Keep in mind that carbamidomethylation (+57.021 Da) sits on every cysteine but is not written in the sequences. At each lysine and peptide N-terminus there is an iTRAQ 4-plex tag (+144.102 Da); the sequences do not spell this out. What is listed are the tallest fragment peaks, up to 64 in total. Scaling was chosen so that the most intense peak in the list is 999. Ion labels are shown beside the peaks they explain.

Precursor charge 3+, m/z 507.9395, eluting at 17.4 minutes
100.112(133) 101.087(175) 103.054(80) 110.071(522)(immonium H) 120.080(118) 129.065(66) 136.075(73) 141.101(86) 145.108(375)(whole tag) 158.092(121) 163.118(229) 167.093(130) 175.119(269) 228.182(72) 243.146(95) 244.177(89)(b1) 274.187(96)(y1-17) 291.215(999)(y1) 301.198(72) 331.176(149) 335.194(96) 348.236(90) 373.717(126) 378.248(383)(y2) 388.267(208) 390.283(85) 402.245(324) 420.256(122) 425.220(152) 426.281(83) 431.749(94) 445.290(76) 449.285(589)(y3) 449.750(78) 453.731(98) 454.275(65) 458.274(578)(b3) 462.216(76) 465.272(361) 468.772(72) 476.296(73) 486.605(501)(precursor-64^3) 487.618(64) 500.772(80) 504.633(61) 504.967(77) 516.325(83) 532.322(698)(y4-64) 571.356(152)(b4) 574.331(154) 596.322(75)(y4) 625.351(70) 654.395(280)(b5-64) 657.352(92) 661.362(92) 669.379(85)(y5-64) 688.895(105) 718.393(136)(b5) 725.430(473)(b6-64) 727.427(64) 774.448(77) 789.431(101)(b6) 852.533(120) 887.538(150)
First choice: VVDLM(+15.99)AHM(+15.99)ASK (prob. 99%)
PTMs: oxidation on M5 and oxidation on M8 | Elemental formula: C59[13C]6H112N16[15N]2O19S2 | Theoretical neutral mass: 1520.7935 Da | Precursor error: +2.1 ppm | Bonds covered: 9 of 10 | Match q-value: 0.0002 | Protein match: Glyceraldehyde-3-phosphate dehydrogenase (GAPDH, P04406) | Measured neutral mass: 1520.797 Da | Order not fixed by the main ion series: V2-D3

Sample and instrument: The specimen is from Homo sapiens. enzyme=trypsin. Spectra were acquired by HCD fragmentation; the instrument was LTQ Orbitrap.